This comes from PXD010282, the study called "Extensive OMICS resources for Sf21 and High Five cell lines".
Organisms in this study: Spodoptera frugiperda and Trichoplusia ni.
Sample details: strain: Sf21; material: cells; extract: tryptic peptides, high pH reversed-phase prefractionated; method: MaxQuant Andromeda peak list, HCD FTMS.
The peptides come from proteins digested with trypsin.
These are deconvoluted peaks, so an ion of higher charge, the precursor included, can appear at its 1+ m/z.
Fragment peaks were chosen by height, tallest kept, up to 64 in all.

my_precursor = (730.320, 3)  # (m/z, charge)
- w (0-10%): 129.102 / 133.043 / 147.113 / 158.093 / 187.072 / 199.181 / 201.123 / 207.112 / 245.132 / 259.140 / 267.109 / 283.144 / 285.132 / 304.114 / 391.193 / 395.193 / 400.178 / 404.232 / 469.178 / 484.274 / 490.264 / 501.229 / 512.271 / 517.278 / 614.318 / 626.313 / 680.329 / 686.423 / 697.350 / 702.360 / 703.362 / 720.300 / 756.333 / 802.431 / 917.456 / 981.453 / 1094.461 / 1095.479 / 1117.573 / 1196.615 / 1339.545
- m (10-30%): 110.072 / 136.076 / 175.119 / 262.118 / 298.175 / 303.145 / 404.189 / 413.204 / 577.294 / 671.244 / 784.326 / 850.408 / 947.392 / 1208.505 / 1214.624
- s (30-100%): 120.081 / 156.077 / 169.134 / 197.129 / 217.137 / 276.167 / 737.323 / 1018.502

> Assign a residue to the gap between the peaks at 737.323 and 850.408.
Gap of 113.085 observed, consistent with residue mass 113.084 for leucine or isoleucine (L/I).

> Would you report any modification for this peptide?
Yes, modified as follows: carbamidomethylation on C13.

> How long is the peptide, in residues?
18 residues long.

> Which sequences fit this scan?
AMEHSDIYFNMLC(+57.02)SVDTR
Chance of being right: 0.99

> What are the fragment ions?
175.119 y1, 276.167 y2, 391.193 y3, 490.264 y4, 577.294 y5, 737.323 y6, 850.408 y7, 981.453 y8, 671.244 b6, 784.326 b7, 947.392 b8, 1094.461 b9, 1208.505 b10, 1339.545 b11, 158.093 y1-NH3, 259.140 y2-NH3, 720.300 y6-NH3, 756.333 a7, 217.137 int ML-CO, 245.132 int ML, 262.118 int FN, 267.109 int EH, 110.072 H immonium, 120.081 F immonium, 133.043 C(cam) immonium, 136.076 Y immonium

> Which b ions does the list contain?
b6, b7, b8, b9, b10 and b11.

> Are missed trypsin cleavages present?
None were missed.

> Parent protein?
Protein PBDC1 (LOC118276168, A0A2H1WUN4, Spodoptera frugiperda), residues 25 to 42; number of other genes with the same peptide: 1.